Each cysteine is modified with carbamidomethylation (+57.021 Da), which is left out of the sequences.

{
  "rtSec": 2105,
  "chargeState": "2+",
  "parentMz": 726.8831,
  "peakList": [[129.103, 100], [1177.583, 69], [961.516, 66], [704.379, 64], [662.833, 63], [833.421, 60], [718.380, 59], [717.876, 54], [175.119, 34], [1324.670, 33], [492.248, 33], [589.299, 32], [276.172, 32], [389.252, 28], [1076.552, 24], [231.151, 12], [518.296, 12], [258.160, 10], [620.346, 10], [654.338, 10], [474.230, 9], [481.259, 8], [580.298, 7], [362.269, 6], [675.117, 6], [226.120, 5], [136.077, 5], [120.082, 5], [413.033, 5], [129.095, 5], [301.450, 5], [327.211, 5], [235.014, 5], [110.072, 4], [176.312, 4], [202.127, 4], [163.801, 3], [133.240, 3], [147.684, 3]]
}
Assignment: KFTN[Deamidated]KEWETIR (very strong, 99%)
Mods: deamidation on N4
Elemental formula: C66H101N17O20
Monoisotopic mass: 1451.7409 Da
Mass error: +7.4 ppm
Intensity explained: 78%
Cleavages seen: 9 of 10
Precursor neutral mass: 1451.752 Da
Peak assignments: imm(F) 120.08, y1+ 175.12, b2-H2O+ 258.16, b2+ 276.17, y3+ 389.25, y7++ 481.26, b4+ 492.25, y4+ 518.30, y9-H2O++ 580.30, y9++ 589.30, b5+ 620.35, y10++ 662.83, y5+ 704.38, prec-H2O++ 717.88, prec-H2O++ isotope 718.38, y6+ 833.42, y7+ 961.52, y8+ 1076.55, y9+ 1177.58, y10+ 1324.67

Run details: Organism(s): Homo sapiens. Proteolytic enzyme: trypsin. Fragmented by HCD.